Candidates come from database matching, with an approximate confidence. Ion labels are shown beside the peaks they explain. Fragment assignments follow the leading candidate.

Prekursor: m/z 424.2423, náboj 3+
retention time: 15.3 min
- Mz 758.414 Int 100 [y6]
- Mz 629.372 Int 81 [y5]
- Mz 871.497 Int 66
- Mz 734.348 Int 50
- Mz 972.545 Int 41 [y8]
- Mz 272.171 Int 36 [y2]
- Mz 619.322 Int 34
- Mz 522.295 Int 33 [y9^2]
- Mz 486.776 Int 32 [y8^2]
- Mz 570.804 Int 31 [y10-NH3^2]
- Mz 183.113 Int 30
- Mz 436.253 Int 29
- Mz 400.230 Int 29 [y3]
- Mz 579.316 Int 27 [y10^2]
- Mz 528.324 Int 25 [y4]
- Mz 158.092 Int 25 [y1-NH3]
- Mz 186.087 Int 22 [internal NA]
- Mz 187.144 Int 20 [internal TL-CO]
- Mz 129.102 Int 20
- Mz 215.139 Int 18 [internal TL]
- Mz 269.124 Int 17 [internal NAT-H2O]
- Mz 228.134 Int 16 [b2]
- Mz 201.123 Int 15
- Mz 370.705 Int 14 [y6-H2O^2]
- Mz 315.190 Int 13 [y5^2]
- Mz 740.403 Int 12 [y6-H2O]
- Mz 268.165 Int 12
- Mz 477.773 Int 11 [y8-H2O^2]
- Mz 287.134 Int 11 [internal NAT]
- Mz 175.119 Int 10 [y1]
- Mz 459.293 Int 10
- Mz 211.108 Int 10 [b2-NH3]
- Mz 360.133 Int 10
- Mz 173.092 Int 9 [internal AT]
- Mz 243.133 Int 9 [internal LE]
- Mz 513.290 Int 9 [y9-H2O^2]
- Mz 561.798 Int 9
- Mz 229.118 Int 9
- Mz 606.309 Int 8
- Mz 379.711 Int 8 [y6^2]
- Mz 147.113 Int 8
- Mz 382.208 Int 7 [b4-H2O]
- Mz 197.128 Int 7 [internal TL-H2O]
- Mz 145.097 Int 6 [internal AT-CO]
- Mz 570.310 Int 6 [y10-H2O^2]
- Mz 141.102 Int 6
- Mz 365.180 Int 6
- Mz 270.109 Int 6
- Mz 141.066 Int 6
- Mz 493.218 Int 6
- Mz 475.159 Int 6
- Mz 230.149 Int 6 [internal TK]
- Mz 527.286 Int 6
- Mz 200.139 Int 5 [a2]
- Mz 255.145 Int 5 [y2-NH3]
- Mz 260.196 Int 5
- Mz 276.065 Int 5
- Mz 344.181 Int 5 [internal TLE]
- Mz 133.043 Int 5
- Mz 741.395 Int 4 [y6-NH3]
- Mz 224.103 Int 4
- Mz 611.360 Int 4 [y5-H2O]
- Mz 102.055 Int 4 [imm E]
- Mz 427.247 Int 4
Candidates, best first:
1) INATLETKQPR, probability 0.99
Calculated mass: 1269.7041 Da
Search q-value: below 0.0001
Measured neutral mass: 1269.705 Da
Order not shown by the fragments: T4-L5

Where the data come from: The sample originates from Homo sapiens. Conditions of this sample: material: right atrium biopsy; clinical group: mitral valve regurgitation; fraction: 6. Proteins were cut into peptides with trypsin. The instrument was Q Exactive, and the fragmentation method was HCD.